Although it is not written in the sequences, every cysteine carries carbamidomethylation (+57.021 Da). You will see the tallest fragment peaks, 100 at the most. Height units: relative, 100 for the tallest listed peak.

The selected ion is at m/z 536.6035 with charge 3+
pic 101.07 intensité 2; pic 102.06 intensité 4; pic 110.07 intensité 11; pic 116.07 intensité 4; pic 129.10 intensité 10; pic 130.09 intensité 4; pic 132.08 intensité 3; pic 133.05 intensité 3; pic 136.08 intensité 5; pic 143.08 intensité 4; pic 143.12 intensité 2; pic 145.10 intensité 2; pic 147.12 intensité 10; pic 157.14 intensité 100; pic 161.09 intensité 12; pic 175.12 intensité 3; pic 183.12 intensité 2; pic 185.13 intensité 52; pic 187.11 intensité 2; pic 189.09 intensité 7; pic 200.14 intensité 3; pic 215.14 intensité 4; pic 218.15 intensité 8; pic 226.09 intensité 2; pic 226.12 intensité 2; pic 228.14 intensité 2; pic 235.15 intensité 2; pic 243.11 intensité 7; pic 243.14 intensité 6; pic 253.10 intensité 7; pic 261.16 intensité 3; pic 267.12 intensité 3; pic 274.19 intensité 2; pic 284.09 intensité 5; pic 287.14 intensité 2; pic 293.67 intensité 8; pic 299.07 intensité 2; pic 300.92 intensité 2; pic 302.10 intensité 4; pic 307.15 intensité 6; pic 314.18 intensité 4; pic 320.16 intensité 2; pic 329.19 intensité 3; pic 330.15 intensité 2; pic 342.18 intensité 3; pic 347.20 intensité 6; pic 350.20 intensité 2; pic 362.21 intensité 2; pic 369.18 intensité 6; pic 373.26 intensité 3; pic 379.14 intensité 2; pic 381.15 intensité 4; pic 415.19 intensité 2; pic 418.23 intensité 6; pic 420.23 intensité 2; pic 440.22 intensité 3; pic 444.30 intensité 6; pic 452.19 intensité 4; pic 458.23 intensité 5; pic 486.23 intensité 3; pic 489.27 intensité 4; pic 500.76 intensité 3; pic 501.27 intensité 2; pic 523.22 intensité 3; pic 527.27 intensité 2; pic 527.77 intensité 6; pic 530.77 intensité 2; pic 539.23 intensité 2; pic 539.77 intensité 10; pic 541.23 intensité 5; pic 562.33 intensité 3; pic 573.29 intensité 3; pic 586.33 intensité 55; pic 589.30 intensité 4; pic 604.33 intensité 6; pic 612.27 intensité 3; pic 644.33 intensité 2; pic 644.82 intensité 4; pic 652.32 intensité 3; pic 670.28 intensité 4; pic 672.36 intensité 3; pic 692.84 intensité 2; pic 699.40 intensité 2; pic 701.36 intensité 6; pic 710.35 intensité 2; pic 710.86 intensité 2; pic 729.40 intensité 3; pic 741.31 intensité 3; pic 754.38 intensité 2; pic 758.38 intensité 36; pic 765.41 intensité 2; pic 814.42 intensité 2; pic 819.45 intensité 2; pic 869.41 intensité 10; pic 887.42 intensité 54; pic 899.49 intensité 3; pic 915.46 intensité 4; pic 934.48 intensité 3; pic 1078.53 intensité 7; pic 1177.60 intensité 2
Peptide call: TSNQVYTDHSLTNK (0.99)
Molecular formula: C67H106N20O26
Theoretical neutral mass: 1606.7587 Da
Intensity explained: 18%
Bond coverage: 10 of 13
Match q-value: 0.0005
Observed mass: 1606.789 Da
Order not fixed by the main ion series: T1-S2, N3-Q4, S10-L11
Assignments: 147.12 is y1, 261.16 is y2, 362.21 is y3, 562.33 is y5, 350.20 is y6^2, 814.42 is y7, 915.46 is y8, 458.23 is y8^2, 1078.53 is y9, 539.77 is y9^2, 1177.60 is y10, 589.30 is y10^2, 710.35 is y12^2, 189.09 is b2, 129.10 is y1-H2O, 130.09 is y1-NH3, 530.77 is y9-H2O^2, 644.33 is y11-H2O^2, 644.82 is y11-NH3^2, 701.36 is y12-H2O^2, 161.09 is a2, 101.07 is Imm-Q, 110.07 is Imm-H, 136.08 is Imm-Y
Probable co-eluting peptide: ALEGDPAAEAK, 2+, precursor 536.28. Ions: 185.13 is b2, 218.15 is y2, 314.18 is b3, 347.20 is y3, 486.23 is b5, 489.27 is y5, 586.33 is y6, 758.38 is y8, 887.42 is y9

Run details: Conditions of this sample: material: bacterial cells; medium: meat simulation medium; time: exponential growth phase. Cleaved with trypsin. MS instrument: Q Exactive HF-X | fragmentation: HCD.